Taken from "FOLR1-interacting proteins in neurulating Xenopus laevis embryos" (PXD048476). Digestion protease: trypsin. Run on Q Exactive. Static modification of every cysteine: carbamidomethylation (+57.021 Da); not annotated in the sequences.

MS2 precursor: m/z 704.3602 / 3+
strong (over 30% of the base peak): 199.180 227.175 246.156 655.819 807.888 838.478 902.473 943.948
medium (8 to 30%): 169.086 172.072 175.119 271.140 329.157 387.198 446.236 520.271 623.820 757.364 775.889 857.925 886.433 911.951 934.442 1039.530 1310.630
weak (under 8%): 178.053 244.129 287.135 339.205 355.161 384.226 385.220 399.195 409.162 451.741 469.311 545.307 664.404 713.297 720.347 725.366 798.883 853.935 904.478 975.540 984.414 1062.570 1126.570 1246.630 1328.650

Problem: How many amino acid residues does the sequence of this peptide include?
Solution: Number of residues: 19.

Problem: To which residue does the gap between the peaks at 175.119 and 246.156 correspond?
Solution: The residue mass of alanine (A) is 71.037, which matches the gap of 71.037.

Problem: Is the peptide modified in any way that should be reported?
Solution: Yes. To be listed: oxidation on W9 and oxidation on M13.

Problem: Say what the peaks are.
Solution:
ion	m/z
y1 +R	175.119
y2 +A	246.156
y4 +AE	446.236
y5 +V	545.307
y8 +PM(ox)L	902.473
y8 2+	451.741
y9 +H	1039.530
y9 2+	520.271
y10 +S	1126.570
y11 +W(ox)	1328.650
y13 2+ +GQ	757.364
y14 2+ +T	807.888
b2 +LL	227.175
y8-CH4SO	838.478
y9-CH4SO	975.540
y10-CH4SO	1062.570
y11-H2O	1310.630
y11-H2O 2+	655.819
y12-NH3 2+	720.347
y13-CH4SO 2+	725.366
y14-CH4SO 2+	775.889
y14-H2O 2+	798.883
y17-NH3 2+	934.442
a2	199.180
internal NG	172.072
internal NGV	271.140
internal TGQ	287.135
internal LNGV	384.226

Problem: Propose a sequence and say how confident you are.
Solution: {"LLNGVTGQW(ox)SHPM(ox)LVAEAR": "85%"}

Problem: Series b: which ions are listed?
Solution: b2.

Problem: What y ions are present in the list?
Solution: y1, y2, y4, y5, y8, y9, y10, y11, y13 and y14.

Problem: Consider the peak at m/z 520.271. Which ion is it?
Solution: What appears at m/z 520.271 is y9 2+, namely the last 9 residues (HPMLVAEAR), charge 2+.

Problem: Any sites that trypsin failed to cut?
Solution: None were missed.